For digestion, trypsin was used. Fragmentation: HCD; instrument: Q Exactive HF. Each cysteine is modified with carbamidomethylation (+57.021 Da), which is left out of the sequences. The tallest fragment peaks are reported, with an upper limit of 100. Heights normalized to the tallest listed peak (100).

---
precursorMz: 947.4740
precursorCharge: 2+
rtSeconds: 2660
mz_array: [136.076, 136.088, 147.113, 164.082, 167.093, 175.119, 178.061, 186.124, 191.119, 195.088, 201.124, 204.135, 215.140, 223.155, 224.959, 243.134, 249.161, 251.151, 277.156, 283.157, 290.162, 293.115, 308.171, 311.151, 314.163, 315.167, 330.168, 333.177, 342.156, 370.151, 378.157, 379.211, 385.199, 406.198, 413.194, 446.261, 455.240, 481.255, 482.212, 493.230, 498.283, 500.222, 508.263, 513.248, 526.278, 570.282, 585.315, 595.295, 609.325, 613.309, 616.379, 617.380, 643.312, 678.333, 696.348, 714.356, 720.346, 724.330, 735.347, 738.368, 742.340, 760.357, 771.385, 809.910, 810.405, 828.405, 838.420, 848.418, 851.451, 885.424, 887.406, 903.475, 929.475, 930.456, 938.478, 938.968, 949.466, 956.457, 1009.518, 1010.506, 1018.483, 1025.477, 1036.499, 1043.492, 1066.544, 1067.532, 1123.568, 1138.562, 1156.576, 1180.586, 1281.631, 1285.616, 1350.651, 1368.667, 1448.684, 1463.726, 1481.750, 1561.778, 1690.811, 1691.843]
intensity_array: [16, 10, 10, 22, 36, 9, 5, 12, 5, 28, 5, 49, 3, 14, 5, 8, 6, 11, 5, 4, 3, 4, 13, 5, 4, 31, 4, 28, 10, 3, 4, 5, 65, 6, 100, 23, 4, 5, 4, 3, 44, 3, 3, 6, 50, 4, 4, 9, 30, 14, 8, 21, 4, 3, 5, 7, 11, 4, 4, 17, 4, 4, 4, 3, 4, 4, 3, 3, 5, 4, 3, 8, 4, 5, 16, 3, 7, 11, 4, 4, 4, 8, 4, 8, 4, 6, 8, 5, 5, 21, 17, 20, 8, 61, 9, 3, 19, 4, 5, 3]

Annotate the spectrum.
y1 147.113; y2 204.135; y3 333.177; y4 446.261; y5 609.325; y6 738.368; y7 851.451; y8 938.478; y9 1009.518; y10 1066.544; y11 1123.568; y12 1180.586; y13 1281.631; y14 1368.667; y15 1481.750; y16 2+ 809.910; y17 2+ 838.420; b4 413.194; b5 526.278; b6 613.309; b7 714.356; b8 771.385; b9 828.405; b10 885.424; b11 956.457; b12 1043.492; b13 1156.576; b14 1285.616; b14 2+ 643.312; b15 1448.684; b16 1561.778; b17 1690.811; y2-H2O 186.124; y3-H2O 315.167; y14-H2O 1350.651; b5-H2O 508.263; b6-H2O 595.295; b7-H2O 696.348; b12-H2O 1025.477; b12-H2O 2+ 513.248; b13-H2O 1138.562; a2 191.119; a4 385.199; a5 498.283; a6 585.315; internal-GH-CO 167.093; internal-GH 195.088; internal-IS 201.124; internal-LE-CO 215.140; internal-HI-CO 223.155; internal-LE 243.134; internal-YL-CO 249.161; internal-HI 251.151; internal-YL 277.156; internal-EY 293.115; internal-GHI 308.171; internal-SLE 330.168; internal-FGH 342.156; internal-LEY 406.198; internal-FGHI 455.240; internal-SLEY 493.230; Imm-Y 136.076; y16 2+ 13C 810.405

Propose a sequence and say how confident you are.
  AFGHISTGGGASLEYLEGK (almost certain)

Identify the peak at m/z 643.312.
At m/z 643.312 the ion is b14 2+, which denotes the first 14 residues (AFGHISTGGGASLE), charge 2+.

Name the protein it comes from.
Phosphoglycerate kinase (pgk, A0ABY6I3F0), residues 375 to 393.